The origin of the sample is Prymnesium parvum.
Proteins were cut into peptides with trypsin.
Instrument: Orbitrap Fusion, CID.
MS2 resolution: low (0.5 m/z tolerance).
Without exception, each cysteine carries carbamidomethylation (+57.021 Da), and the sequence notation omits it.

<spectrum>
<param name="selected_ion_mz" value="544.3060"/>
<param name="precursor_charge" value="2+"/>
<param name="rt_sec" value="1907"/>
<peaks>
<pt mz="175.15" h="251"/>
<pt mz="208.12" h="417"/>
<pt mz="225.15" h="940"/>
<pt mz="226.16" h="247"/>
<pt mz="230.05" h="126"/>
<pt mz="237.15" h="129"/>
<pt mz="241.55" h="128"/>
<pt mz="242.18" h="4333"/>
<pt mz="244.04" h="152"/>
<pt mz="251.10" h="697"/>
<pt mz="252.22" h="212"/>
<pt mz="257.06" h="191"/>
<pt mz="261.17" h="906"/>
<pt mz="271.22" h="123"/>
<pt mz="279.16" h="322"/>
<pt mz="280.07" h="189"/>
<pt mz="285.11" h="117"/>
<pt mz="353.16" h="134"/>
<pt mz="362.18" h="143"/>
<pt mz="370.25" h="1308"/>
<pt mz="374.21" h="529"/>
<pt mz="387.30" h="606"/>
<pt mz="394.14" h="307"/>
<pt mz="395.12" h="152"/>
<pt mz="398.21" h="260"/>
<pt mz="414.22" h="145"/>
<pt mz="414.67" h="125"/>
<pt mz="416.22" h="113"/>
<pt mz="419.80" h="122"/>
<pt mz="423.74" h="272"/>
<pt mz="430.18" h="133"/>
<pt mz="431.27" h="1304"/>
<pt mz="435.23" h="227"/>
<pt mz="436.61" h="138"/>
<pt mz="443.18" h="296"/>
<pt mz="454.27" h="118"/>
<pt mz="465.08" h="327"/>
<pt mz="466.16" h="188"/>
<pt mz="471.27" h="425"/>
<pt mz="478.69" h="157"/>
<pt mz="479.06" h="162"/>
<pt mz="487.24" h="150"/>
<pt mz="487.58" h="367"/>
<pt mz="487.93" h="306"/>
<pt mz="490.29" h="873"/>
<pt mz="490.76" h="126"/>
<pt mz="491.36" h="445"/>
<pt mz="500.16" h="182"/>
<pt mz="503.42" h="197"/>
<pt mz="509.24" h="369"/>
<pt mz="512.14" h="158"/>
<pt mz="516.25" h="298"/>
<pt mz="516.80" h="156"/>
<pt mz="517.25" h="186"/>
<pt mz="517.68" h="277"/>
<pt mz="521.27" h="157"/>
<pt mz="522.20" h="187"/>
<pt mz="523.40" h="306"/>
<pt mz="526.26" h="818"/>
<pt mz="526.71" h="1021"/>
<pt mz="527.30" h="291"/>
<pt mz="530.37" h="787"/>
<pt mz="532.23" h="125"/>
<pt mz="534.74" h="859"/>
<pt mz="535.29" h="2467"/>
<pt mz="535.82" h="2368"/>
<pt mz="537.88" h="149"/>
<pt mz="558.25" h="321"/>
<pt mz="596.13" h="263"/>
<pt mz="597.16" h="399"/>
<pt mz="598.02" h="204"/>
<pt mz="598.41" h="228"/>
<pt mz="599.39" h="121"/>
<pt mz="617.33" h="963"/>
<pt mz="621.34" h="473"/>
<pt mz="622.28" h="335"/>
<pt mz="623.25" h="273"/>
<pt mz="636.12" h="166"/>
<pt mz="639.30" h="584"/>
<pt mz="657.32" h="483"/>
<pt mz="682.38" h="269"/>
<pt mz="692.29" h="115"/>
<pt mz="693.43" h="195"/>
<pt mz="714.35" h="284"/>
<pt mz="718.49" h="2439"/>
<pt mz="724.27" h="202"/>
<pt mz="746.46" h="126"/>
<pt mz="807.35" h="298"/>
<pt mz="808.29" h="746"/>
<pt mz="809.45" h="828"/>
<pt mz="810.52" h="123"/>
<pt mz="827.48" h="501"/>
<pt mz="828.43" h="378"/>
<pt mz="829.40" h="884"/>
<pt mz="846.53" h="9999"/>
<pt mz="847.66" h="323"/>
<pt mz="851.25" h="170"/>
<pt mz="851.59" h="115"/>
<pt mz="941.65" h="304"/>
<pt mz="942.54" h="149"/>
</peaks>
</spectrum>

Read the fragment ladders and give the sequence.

The precursor has m/z 544.3060 and charge 2+, which gives a neutral mass of 1086.597 Da.

Start at 19.018 (water plus a proton) and follow the y series from the C-terminus:
y2 261.17: +242.15 = a gap that fits E + L/I, or K/Q + N (order open)
y3 374.21: +113.04 = L/I
y4 431.27: +57.06 = G
y5 530.37: +99.10 = V
y6 617.33: +86.96 = S
y7 718.49: +101.16 = T
y8 846.53: +128.04 = K/Q
Mass difference, last y ion to MH+: 241.07 = a gap that fits K/Q + L/I (order open)

b series, N-terminal end first, starting from the mass of a proton (1.007):
b2 242.18: +241.17 = a gap that fits K/Q + L/I (order open)
b3 370.25: +128.07 = K/Q
b4 471.27: +101.02 = T
b5 558.25: +86.98 = S
b6 657.32: +99.07 = V
b7 714.35: +57.03 = G
b8 827.48: +113.13 = L/I
b9 941.65: +114.17 = N
How far from the last b ion to MH+ minus water? 127.94 = K/Q

So far the sequence reads [241.17](K/Q)TSVGLN(K/Q), with masses in place of the unread parts. Leu and Ile weigh the same, so both are written L.

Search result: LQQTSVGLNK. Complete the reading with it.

241.17 Da is LQ, whose residues add up to 241.143.
Total: 1086.603 Da calculated, 1086.597 Da from the precursor.

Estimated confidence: high
Peak labels: 261.17 y2 | 374.21 y3 | 431.27 y4 | 530.37 y5 | 617.33 y6 | 718.49 y7 | 846.53 y8 | 423.74 y8++ | 242.18 b2 | 370.25 b3 | 471.27 b4 | 558.25 b5 | 657.32 b6 | 714.35 b7 | 827.48 b8 | 941.65 b9 | 829.40 y8-NH3 | 225.15 b2-NH3 | 639.30 b6-H2O | 809.45 b8-H2O | 443.18 a4 | 535.29 precursor-H2O++ | 847.66 y8 iso1 | 942.54 b9 iso1